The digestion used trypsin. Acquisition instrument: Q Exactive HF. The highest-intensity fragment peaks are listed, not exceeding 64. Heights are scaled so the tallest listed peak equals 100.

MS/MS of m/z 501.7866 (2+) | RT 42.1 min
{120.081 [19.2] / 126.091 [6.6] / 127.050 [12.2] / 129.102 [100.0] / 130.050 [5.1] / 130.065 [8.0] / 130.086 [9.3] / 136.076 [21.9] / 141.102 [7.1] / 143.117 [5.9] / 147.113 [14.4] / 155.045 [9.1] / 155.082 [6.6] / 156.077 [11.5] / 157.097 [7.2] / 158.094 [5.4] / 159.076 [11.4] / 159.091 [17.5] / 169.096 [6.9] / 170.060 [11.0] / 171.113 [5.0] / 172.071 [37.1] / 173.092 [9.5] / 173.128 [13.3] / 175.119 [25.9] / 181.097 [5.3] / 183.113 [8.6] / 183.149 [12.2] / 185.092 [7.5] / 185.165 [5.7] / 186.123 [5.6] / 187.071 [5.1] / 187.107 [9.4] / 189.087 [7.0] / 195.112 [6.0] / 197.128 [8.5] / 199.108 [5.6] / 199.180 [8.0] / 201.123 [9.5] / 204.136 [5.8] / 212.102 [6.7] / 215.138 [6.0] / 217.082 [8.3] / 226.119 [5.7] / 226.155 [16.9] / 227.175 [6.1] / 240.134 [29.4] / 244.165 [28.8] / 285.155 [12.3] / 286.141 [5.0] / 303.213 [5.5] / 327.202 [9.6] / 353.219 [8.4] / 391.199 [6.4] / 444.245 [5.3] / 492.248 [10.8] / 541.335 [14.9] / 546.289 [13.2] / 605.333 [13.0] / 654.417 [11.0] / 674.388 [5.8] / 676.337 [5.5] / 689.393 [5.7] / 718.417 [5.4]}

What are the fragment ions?
147.113  y1 +K
244.165  y2 +P
391.199  y3 +M[+15.9949]
492.248  y4 +T
605.333  y5 +L
718.417  y6 +L
172.071  b2 +GN
285.155  b3 +L
129.102  y1-H2O
130.086  y1-NH3
226.155  y2-H2O
327.202  y3-CH4SO
541.335  y5-CH4SO
654.417  y6-CH4SO
155.045  b2-NH3

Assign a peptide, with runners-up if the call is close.
GNLLLTM[+15.9949]PK (confident)

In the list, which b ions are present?
b2 and b3.

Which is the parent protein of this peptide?
Crh-like protein 2 (crh2, Q4WI46, Aspergillus fumigatus), residues 113 to 121 (not unique: other genes encoding it, 7).

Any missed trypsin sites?
Missed cleavages: none.